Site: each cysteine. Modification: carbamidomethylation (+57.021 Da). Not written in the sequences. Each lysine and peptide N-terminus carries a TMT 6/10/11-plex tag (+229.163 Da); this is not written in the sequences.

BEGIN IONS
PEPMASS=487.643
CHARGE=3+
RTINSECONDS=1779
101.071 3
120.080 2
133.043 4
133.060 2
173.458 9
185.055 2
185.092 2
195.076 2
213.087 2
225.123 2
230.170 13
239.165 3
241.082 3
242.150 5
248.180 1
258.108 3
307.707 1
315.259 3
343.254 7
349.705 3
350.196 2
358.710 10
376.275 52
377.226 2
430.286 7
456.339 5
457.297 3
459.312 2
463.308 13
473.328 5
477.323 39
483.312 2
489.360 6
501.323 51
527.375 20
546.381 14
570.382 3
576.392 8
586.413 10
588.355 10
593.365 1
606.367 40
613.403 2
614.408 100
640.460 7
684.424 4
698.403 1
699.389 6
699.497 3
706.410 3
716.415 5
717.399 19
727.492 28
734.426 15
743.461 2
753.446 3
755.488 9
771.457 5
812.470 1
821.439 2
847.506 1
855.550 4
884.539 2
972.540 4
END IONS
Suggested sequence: LSALLQETK
Certainty: almost certain
Lower-ranked matches: none close
Chemical formula: C60[13C]8H119N13[15N]2O19
Explained intensity: 73%
Backbone bonds with an ion: 8 of 8
Source protein: General vesicular transport factor p115 (USO1, O60763)
Location: 850-858
Organism: Homo sapiens
Neutral mass: 1459.907 Da
Order not fixed by the main ion series: none
Fragment annotation: 101.071 imm Q; 230.170 tag ion; 239.165 y2(2+); 242.150 internal-LQ; 258.108 internal-QE; 315.259 a1; 343.254 b1; 358.710 y4-18(2+); 376.275 y1; 430.286 b2; 459.312 y2-18; 473.328 a3; 477.323 y2; 483.312 b3-18; 501.323 b3; 586.413 a4; 588.355 y3-18; 606.367 y3; 614.408 b4; 699.497 a5; 716.415 y4-18; 717.399 y4-17; 727.492 b5; 734.426 y4; 847.506 y5; 855.550 b6

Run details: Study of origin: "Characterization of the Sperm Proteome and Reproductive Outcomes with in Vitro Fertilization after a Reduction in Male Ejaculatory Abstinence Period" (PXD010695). Source species: Homo sapiens. The sample: material: sperm from semen; clinical group: normal. Proteins were subjected to digestion with trypsin. How were the spectra acquired? On Orbitrap Fusion, using HCD.